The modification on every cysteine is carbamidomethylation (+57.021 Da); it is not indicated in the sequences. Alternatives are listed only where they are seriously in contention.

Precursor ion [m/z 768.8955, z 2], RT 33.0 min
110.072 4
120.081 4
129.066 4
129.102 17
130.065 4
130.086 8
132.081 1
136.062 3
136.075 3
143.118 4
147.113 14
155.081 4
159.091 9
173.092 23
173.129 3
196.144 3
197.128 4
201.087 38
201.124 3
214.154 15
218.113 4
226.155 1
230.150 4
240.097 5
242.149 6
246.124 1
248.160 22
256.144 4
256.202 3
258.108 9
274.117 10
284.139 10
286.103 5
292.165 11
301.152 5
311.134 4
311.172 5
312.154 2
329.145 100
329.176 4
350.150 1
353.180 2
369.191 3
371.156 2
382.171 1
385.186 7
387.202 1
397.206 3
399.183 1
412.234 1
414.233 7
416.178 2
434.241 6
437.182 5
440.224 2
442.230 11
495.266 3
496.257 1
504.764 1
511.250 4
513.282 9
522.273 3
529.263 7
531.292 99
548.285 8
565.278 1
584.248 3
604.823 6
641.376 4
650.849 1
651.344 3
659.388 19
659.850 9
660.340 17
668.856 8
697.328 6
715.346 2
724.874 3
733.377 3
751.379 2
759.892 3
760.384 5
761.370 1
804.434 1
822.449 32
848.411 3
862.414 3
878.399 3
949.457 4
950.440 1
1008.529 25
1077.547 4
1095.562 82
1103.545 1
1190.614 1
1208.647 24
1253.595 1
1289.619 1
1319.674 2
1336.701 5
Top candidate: AEQISWYKPWTK (confidence 99%)
Mass error: -0.5 ppm; Intensity explained: 88%; Taxon: Homo sapiens; Observed mass: 1535.776 Da; Order taken from the database: none
Annotation: y1-18 = 129.102 | y1-17 = 130.086 | imm. Y = 136.075 | y1 = 147.113 | imm. W = 159.091 | a2 = 173.092 | internal IS-28 = 173.129 | b2 = 201.087 | internal IS = 201.124 | internal QI-28 = 214.154 | internal KP = 226.155 | y2-18 = 230.150 | internal EQ-18 = 240.097 | internal QI = 242.149 | internal SW-28 = 246.124 | y2 = 248.160 | internal PW-28 = 256.144 | internal EQ = 258.108 | internal SW = 274.117 | internal PW = 284.139 | internal YK = 292.165 | a3 = 301.152 | b3-18 = 311.134 | b3 = 329.145 | internal WY = 350.150 | internal ISW-18 = 369.191 | internal PWT = 385.186 | internal ISW = 387.202 | internal KPW = 412.234 | a4 = 414.233 | y3 = 434.241 | internal SWY = 437.182 | b4 = 442.230 | y7-17^2 = 496.257 | y7^2 = 504.764 | b5-18 = 511.250 | y4-18 = 513.282 | b5 = 529.263 | y4 = 531.292 | y8^2 = 548.285 | internal SWYK = 565.278 | y9^2 = 604.823 | y5-18 = 641.376 | y5 = 659.388 | y10-18^2 = 659.850 | y10-17^2 = 660.340 | y10^2 = 668.856 | b6-18 = 697.328 | b6 = 715.346 | y11^2 = 733.377 | parent-18^2 = 759.892 | parent-17^2 = 760.384 | y6-18 = 804.434 | y6 = 822.449 | b7 = 878.399 | y7 = 1008.529 | y8-18 = 1077.547 | y8 = 1095.562 | b9 = 1103.545 | y9 = 1208.647 | b10 = 1289.619 | y10-17 = 1319.674 | y10 = 1336.701

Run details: The sample analysed here came from Homo sapiens. Conditions of this sample: run type: fraction series; strain: Hep3B; material: cells; health: hepatocellular carcinoma; method: Q Exactive, data-dependent LC-MS/MS; fraction: fraction 12. Frag. method: HCD.